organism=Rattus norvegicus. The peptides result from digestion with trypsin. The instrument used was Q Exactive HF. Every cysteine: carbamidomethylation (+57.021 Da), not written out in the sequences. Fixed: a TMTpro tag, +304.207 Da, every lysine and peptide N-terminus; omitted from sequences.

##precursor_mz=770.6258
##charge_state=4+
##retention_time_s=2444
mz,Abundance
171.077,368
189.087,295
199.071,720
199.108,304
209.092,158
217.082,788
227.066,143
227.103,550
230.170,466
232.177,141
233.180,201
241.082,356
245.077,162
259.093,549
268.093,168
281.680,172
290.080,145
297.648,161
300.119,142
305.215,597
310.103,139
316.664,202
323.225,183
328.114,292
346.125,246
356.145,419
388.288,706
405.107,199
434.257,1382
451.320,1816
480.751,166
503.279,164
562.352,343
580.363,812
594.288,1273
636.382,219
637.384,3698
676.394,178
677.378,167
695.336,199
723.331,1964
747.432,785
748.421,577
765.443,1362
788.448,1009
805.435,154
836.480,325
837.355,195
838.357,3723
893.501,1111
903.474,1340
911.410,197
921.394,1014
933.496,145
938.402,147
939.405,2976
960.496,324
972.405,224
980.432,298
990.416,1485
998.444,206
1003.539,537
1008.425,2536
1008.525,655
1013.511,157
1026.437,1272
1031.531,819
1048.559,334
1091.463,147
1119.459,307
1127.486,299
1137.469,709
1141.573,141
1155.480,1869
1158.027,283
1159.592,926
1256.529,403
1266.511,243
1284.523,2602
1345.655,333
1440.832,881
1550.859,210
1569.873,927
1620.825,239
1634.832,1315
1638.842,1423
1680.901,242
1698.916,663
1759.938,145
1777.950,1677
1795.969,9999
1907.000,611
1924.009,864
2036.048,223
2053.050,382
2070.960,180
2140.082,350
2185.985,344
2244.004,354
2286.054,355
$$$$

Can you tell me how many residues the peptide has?
Length: 19 residues.

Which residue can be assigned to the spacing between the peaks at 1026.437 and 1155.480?
They sit 129.043 apart, and that matches glutamate (E) (residue mass 129.043).

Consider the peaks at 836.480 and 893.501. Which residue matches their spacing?
The residue mass of glycine (G) is 57.021, which matches the gap of 57.021.

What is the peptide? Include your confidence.
ECEDTSEEPEEKDGAQGEK
Chance of being right: 99%

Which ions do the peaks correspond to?
171.077 int(TS-H2O); 189.087 int(TS); 199.071 int(DT-H2O); 199.108 int(EP-CO); 209.092 int(EP-H2O); 217.082 int(DT); 227.066 int(ED-H2O); 227.103 int(EP); 241.082 int(EE-H2O); 245.077 int(ED); 259.093 int(EE); 281.680 y2-H2O(2+); 290.080 int(CE); 305.215 cleaved tag; 328.114 int(EDT-H2O); 346.125 int(EDT); 356.145 int(EEP); 405.107 int(CED); 434.257 b1; 451.320 y1; 562.352 y2-H2O; 580.363 y2; 594.288 b2; 637.384 y3; 676.394 int(KDGA); 677.378 int(EKD); 695.336 a3; 723.331 b3; 747.432 y4-H2O; 748.421 y4-NH3; 765.443 y4; 788.448 int(PEEK); 836.480 y5; 838.357 b4; 893.501 y6; 903.474 int(PEEKD); 911.410 a5; 921.394 b5-H2O; 939.405 b5; 960.496 int(PEEKDG); 998.444 a6; 1008.425 b6-H2O; 1008.525 y7; 1026.437 b6; 1127.486 a7; 1137.469 b7-H2O; 1155.480 b7; 1158.027 b15(2+); 1256.529 a8; 1266.511 b8-H2O; 1284.523 b8; 1440.832 y8; 1569.873 y9; 1680.901 y10-H2O; 1698.916 y10; 1777.950 y11-H2O; 1795.969 y11; 1907.000 y12-H2O; 2036.048 y13-H2O; 2244.004 b14

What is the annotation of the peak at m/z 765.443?
The peak at m/z 765.443 is assigned to y4, which represents the last 4 residues (QGEK), charge 1+.

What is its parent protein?
Large neutral amino acids transporter small subunit 4 (Slc43a2, A0A8I6AUR9), residues 395 to 413 (shared; other genes: 1).

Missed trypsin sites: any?
n = 1; after K12.

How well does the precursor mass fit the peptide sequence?
Using the theoretical m/z of 770.6262, one obtains an error of -0.5 ppm.